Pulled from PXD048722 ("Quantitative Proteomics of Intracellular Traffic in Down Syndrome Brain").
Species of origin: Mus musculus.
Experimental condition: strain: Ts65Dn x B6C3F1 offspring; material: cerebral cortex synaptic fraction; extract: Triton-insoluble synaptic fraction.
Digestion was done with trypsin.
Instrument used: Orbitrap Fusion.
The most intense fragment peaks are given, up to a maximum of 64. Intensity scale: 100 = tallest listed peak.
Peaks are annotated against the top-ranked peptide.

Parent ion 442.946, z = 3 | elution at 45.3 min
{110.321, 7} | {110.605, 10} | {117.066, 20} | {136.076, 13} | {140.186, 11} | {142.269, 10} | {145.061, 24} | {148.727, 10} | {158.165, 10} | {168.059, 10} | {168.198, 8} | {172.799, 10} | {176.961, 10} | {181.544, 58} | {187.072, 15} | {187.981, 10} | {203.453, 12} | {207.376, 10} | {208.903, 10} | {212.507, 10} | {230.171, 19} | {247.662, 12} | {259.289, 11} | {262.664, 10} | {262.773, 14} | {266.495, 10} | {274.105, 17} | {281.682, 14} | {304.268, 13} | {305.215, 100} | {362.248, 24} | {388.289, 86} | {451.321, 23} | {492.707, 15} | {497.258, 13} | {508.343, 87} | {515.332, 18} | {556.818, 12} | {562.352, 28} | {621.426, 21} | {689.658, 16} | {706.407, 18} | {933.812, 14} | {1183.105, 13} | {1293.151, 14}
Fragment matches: 451.321: y1 | 508.343: y2 | 621.426: y3 | 706.407: b4 | 305.215: whole tag
Hits:
1. [TMTpro]-VTSNLGK[TMTpro]	35%
2. SGEK[TMTpro]LGK[TMTpro]	25%